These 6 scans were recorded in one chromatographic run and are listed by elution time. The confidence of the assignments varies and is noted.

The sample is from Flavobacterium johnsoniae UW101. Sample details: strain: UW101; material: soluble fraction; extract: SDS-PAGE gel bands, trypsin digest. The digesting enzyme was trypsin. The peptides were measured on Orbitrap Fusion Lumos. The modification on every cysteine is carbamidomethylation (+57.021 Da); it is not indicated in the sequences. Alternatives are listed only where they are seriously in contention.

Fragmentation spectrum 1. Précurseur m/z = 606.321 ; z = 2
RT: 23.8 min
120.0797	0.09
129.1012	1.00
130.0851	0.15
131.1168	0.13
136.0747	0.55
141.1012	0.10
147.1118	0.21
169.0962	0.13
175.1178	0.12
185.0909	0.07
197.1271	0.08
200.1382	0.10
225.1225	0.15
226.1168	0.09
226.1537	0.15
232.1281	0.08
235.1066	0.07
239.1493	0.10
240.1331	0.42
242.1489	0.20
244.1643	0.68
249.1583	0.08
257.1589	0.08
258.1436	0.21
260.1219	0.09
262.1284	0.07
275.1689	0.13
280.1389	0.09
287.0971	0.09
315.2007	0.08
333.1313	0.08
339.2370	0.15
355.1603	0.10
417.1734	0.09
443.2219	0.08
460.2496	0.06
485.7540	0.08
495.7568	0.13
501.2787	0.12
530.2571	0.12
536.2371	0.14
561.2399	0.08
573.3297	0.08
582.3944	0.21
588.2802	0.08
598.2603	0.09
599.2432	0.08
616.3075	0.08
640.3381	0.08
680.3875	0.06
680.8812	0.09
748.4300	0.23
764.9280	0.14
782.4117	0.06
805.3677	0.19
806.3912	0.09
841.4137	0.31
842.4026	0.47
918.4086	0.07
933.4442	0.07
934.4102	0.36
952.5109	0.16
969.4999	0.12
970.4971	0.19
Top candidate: IQKPEN[+0.9840]WAPK
Est. probability: 99%
Other candidates: none in contention
Monoisotopic mass: 1210.6346 Da | Cleavages seen: 7 of 9 | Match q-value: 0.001 | Protein match: DUF3857 domain-containing protein (Fjoh_1568, A5FJM6) | Protein's organism: Flavobacterium johnsoniae
Fragment ions:
120.0797	0.09 "?"
129.1012	1.00 "y1-18"
130.0851	0.15 "y1-17"
131.1168	0.13 "?"
136.0747	0.55 "?"
141.1012	0.10 "?"
147.1118	0.21 "y1"
169.0962	0.13 "?"
175.1178	0.12 "?"
185.0909	0.07 "?"
197.1271	0.08 "?"
200.1382	0.10 "?"
225.1225	0.15 "b2-17"
226.1168	0.09 "?"
226.1537	0.15 "y2-18"
232.1281	0.08 "?"
235.1066	0.07 "?"
239.1493	0.10 "?"
240.1331	0.42 "?"
242.1489	0.20 "b2"
244.1643	0.68 "y2"
249.1583	0.08 "?"
257.1589	0.08 "?"
258.1436	0.21 "?"
260.1219	0.09 "?"
262.1284	0.07 "?"
275.1689	0.13 "?"
280.1389	0.09 "?"
287.0971	0.09 "?"
315.2007	0.08 "y3"
333.1313	0.08 "?"
339.2370	0.15 "?"
355.1603	0.10 "?"
417.1734	0.09 "?"
443.2219	0.08 "?"
460.2496	0.06 "?"
485.7540	0.08 "y8^2"
495.7568	0.13 "?"
501.2787	0.12 "y4"
530.2571	0.12 "?"
536.2371	0.14 "?"
561.2399	0.08 "?"
573.3297	0.08 "?"
582.3944	0.21 "?"
588.2802	0.08 "?"
598.2603	0.09 "?"
599.2432	0.08 "int PEN[+0.9840]WA"
616.3075	0.08 "y5"
640.3381	0.08 "?"
680.3875	0.06 "?"
680.8812	0.09 "?"
748.4300	0.23 "?"
764.9280	0.14 "?"
782.4117	0.06 "?"
805.3677	0.19 "?"
806.3912	0.09 "?"
841.4137	0.31 "?"
842.4026	0.47 "y7"
918.4086	0.07 "?"
933.4442	0.07 "?"
934.4102	0.36 "?"
952.5109	0.16 "?"
969.4999	0.12 "?"
970.4971	0.19 "y8"

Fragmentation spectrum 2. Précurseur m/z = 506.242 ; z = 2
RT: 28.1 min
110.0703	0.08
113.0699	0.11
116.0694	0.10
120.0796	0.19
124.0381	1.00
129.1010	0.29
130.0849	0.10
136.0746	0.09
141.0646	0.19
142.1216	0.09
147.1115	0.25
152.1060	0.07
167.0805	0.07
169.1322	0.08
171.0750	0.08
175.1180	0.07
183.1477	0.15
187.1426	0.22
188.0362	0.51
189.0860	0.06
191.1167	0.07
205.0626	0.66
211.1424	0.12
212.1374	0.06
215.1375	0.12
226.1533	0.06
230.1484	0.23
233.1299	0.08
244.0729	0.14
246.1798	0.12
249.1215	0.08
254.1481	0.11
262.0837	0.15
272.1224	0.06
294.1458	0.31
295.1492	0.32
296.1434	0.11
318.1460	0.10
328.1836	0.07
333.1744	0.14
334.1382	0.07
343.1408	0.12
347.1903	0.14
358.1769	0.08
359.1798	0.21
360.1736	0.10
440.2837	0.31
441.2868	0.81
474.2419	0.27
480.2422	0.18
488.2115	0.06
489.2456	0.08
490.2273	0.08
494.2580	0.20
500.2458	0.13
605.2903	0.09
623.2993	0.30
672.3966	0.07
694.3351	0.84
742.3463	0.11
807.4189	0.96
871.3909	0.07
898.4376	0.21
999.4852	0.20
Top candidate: GM[+15.9949]LAE[+14.0157]FGEK
Est. probability: 45%
Other candidates: GM[+15.9949]LAEFGE[+14.0157]K, 45%
Same sequence; the site is what is uncertain.
Protein match: Transketolase, central region (Fjoh_1475, A5FJW2) | Protein's organism: Flavobacterium johnsoniae
Fragment ions (best match):
110.0703	0.08 "?"
113.0699	0.11 "?"
116.0694	0.10 "?"
120.0796	0.19 "immonium F"
124.0381	1.00 "?"
129.1010	0.29 "y1-18"
130.0849	0.10 "y1-17"
136.0746	0.09 "?"
141.0646	0.19 "b2-64"
142.1216	0.09 "?"
147.1115	0.25 "y1"
152.1060	0.07 "?"
167.0805	0.07 "?"
169.1322	0.08 "?"
171.0750	0.08 "?"
175.1180	0.07 "?"
183.1477	0.15 "?"
187.1426	0.22 "?"
188.0362	0.51 "?"
189.0860	0.06 "?"
191.1167	0.07 "?"
205.0626	0.66 "b2"
211.1424	0.12 "?"
212.1374	0.06 "?"
215.1375	0.12 "?"
226.1533	0.06 "?"
230.1484	0.23 "?"
233.1299	0.08 "?"
244.0729	0.14 "?"
246.1798	0.12 "?"
249.1215	0.08 "?"
254.1481	0.11 "b3-64"
262.0837	0.15 "?"
272.1224	0.06 "?"
294.1458	0.31 "?"
295.1492	0.32 "?"
296.1434	0.11 "?"
318.1460	0.10 "b3"
328.1836	0.07 "int LAE[+14.0157]"
333.1744	0.14 "y3"
334.1382	0.07 "int FGE"
343.1408	0.12 "?"
347.1903	0.14 "?"
358.1769	0.08 "?"
359.1798	0.21 "?"
360.1736	0.10 "?"
440.2837	0.31 "?"
441.2868	0.81 "?"
474.2419	0.27 "parent-64^2"
480.2422	0.18 "y4"
488.2115	0.06 "?"
489.2456	0.08 "?"
490.2273	0.08 "?"
494.2580	0.20 "?"
500.2458	0.13 "?"
605.2903	0.09 "y5-18"
623.2993	0.30 "y5"
672.3966	0.07 "?"
694.3351	0.84 "y6"
742.3463	0.11 "?"
807.4189	0.96 "y7"
871.3909	0.07 "?"
898.4376	0.21 "?"
999.4852	0.20 "?"

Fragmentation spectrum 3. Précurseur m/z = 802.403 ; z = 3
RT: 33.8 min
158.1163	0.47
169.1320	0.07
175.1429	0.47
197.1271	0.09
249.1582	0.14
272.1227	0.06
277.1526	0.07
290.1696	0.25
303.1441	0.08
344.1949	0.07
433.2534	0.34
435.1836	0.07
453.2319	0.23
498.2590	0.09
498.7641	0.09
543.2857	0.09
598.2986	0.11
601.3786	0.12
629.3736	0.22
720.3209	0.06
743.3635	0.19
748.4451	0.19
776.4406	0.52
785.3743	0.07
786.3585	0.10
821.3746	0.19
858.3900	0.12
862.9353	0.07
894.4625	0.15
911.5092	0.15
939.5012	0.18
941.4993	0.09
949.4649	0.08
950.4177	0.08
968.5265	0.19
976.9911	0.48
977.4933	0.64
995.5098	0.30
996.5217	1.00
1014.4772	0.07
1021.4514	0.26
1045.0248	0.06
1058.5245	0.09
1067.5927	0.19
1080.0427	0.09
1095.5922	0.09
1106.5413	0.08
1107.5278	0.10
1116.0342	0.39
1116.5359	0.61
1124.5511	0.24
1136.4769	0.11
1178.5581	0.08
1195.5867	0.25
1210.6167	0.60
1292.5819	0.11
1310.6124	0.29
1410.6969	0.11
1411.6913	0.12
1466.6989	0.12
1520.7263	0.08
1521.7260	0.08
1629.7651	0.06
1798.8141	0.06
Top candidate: none found

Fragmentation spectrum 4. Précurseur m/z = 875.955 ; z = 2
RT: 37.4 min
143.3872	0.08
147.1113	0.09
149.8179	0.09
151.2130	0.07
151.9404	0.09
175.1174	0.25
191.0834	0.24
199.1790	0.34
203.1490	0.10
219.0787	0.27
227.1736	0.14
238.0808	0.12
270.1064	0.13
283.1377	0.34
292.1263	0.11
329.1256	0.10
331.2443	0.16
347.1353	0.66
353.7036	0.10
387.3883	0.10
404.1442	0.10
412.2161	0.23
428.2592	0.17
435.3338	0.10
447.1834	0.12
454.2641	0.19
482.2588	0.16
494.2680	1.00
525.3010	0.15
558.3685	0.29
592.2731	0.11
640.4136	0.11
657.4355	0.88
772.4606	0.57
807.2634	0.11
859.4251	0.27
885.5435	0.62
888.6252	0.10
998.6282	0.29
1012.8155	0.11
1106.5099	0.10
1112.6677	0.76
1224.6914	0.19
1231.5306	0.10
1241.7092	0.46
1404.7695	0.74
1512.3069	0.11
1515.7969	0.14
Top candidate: M[+15.9949]AQYENLLDVLNK[+28.0313]R
Est. probability: 80%
Other candidates: M[+15.9949]AQYENLLDVLNKR[+28.0313], 5%
Same sequence; the site is what is uncertain.
Protein match: PKD domain containing protein (Fjoh_1873, A5FIR6) | Protein's organism: Flavobacterium johnsoniae
Fragment ions (best match):
143.3872	0.08 "?"
147.1113	0.09 "?"
149.8179	0.09 "?"
151.2130	0.07 "?"
151.9404	0.09 "?"
175.1174	0.25 "y1"
191.0834	0.24 "a2"
199.1790	0.34 "int LL-28"
203.1490	0.10 "?"
219.0787	0.27 "b2"
227.1736	0.14 "int LL"
238.0808	0.12 "?"
270.1064	0.13 "?"
283.1377	0.34 "b3-64"
292.1263	0.11 "int QY"
329.1256	0.10 "b3-18"
331.2443	0.16 "y2"
347.1353	0.66 "b3"
353.7036	0.10 "?"
387.3883	0.10 "?"
404.1442	0.10 "?"
412.2161	0.23 "?"
428.2592	0.17 "y3-17"
435.3338	0.10 "?"
447.1834	0.12 "?"
454.2641	0.19 "?"
482.2588	0.16 "?"
494.2680	1.00 "?"
525.3010	0.15 "?"
558.3685	0.29 "y4"
592.2731	0.11 "?"
640.4136	0.11 "y5-17"
657.4355	0.88 "y5"
772.4606	0.57 "y6"
807.2634	0.11 "?"
859.4251	0.27 "?"
885.5435	0.62 "y7"
888.6252	0.10 "?"
998.6282	0.29 "y8"
1012.8155	0.11 "?"
1106.5099	0.10 "?"
1112.6677	0.76 "y9"
1224.6914	0.19 "y10-17"
1231.5306	0.10 "?"
1241.7092	0.46 "y10"
1404.7695	0.74 "y11"
1512.3069	0.11 "?"
1515.7969	0.14 "y12-17"

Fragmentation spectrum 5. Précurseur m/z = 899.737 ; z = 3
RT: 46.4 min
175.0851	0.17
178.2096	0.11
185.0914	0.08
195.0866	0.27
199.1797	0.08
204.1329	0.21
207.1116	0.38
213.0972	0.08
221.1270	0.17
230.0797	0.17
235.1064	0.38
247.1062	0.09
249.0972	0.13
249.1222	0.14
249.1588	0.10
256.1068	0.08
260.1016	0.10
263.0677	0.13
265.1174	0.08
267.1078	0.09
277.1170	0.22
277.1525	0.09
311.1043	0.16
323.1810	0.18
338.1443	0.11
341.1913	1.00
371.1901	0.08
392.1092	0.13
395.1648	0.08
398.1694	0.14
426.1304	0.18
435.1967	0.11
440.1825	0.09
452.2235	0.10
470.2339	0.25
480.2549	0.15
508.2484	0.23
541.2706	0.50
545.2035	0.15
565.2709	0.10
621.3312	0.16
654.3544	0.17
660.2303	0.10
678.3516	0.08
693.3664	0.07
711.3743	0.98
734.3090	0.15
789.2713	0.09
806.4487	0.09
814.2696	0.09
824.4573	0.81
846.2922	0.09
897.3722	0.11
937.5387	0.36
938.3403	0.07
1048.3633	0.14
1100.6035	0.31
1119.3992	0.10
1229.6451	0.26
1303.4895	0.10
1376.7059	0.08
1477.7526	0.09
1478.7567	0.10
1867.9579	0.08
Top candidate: YAYMDEGW[+31.9898]ATTFEYLIGIAEHGK
Est. probability: 55%
Other candidates: YAYM[+31.9898]DEGWATTFEYLIGIAEHGK, 30%; something else, 15%
Same sequence; the site is what is uncertain.
Protein match: Aminopeptidase N-like protein peptidase family M1 (Fjoh_4868, A5FA98) | Protein's organism: Flavobacterium johnsoniae
Fragment ions (best match):
175.0851	0.17 "?"
178.2096	0.11 "?"
185.0914	0.08 "?"
195.0866	0.27 "int HG"
199.1797	0.08 "?"
204.1329	0.21 "y2"
207.1116	0.38 "a2"
213.0972	0.08 "?"
221.1270	0.17 "int TF-28"
230.0797	0.17 "?"
235.1064	0.38 "b2"
247.1062	0.09 "?"
249.0972	0.13 "int EH-18"
249.1222	0.14 "int TF"
249.1588	0.10 "int YL-28"
256.1068	0.08 "?"
260.1016	0.10 "?"
263.0677	0.13 "?"
265.1174	0.08 "?"
267.1078	0.09 "int EH"
277.1170	0.22 "int FE"
277.1525	0.09 "int YL"
311.1043	0.16 "?"
323.1810	0.18 "y3-18"
338.1443	0.11 "int AEH"
341.1913	1.00 "y3"
371.1901	0.08 "int GIAE"
392.1092	0.13 "?"
395.1648	0.08 "int AEHG"
398.1694	0.14 "b3"
426.1304	0.18 "?"
435.1967	0.11 "?"
440.1825	0.09 "int FEY"
452.2235	0.10 "y4-18"
470.2339	0.25 "y4"
480.2549	0.15 "?"
508.2484	0.23 "?"
541.2706	0.50 "y5"
545.2035	0.15 "?"
565.2709	0.10 "?"
621.3312	0.16 "?"
654.3544	0.17 "y6"
660.2303	0.10 "?"
678.3516	0.08 "?"
693.3664	0.07 "y7-18"
711.3743	0.98 "y7"
734.3090	0.15 "?"
789.2713	0.09 "?"
806.4487	0.09 "y8-18"
814.2696	0.09 "?"
824.4573	0.81 "y8"
846.2922	0.09 "?"
897.3722	0.11 "?"
937.5387	0.36 "y9"
938.3403	0.07 "?"
1048.3633	0.14 "b8"
1100.6035	0.31 "y10"
1119.3992	0.10 "b9"
1229.6451	0.26 "y11"
1303.4895	0.10 "b11-18"
1376.7059	0.08 "y12"
1477.7526	0.09 "y13"
1478.7567	0.10 "y13 isotope"
1867.9579	0.08 "?"

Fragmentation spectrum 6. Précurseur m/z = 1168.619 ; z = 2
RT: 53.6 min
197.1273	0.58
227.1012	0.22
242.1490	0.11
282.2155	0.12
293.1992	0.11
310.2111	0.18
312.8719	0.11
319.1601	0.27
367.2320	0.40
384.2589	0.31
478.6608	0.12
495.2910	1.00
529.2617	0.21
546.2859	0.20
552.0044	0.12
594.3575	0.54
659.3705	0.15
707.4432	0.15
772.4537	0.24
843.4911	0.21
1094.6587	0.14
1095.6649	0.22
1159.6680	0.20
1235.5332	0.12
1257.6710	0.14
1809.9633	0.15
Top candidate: [+26.0157]-LGIGQVIEGWDEGIALLQVGDK
Est. probability: 90%
Other candidates: none in contention
Monoisotopic mass: 2335.2424 Da | Cleavages seen: 12 of 21 | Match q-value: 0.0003 | Protein match: Peptidyl-prolyl cis-trans isomerase (Fjoh_2191, A5FHU6) | Protein's organism: Flavobacterium johnsoniae
Fragment ions:
197.1273	0.58 "b2"
227.1012	0.22 "?"
242.1490	0.11 "int LQ"
282.2155	0.12 "a3"
293.1992	0.11 "?"
310.2111	0.18 "b3"
312.8719	0.11 "?"
319.1601	0.27 "y3"
367.2320	0.40 "b4"
384.2589	0.31 "?"
478.6608	0.12 "?"
495.2910	1.00 "b5"
529.2617	0.21 "y5-17"
546.2859	0.20 "y5"
552.0044	0.12 "?"
594.3575	0.54 "b6"
659.3705	0.15 "y6"
707.4432	0.15 "b7"
772.4537	0.24 "y7"
843.4911	0.21 "y8"
1094.6587	0.14 "?"
1095.6649	0.22 "?"
1159.6680	0.20 "?"
1235.5332	0.12 "?"
1257.6710	0.14 "y12"
1809.9633	0.15 "?"